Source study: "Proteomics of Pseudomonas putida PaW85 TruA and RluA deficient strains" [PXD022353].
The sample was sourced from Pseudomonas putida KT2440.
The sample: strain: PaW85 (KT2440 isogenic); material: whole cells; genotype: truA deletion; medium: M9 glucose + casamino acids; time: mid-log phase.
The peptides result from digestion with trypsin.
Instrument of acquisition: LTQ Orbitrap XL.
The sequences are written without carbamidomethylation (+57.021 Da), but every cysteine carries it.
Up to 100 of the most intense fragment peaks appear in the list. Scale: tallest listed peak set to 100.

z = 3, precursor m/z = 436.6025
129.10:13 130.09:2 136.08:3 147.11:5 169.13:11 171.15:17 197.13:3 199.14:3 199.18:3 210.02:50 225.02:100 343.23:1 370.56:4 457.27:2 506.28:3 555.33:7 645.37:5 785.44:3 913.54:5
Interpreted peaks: y(1)-H2O (129.10), y(1)-NH3 (130.09), y(1) (147.11), a(2) (171.15), b(2) (199.14), y(3) (343.23), y(10) 3+ (370.56), y(8) 2+ (457.27), y(10) 2+ (555.33), y(7) (785.44), y(8) (913.54)
Shortlist:
1. VVPVKIEEAPVK (probable)
Modifications: none
Chemical formula: C61H106N14O17
Calculated mass: 1306.7860 Da
Error: -0.3 ppm
From protein: Arginine N-succinyltransferase, subunit alpha (astA-II, Q88EI2)
Organism: Pseudomonas putida
Neutral mass: 1306.786 Da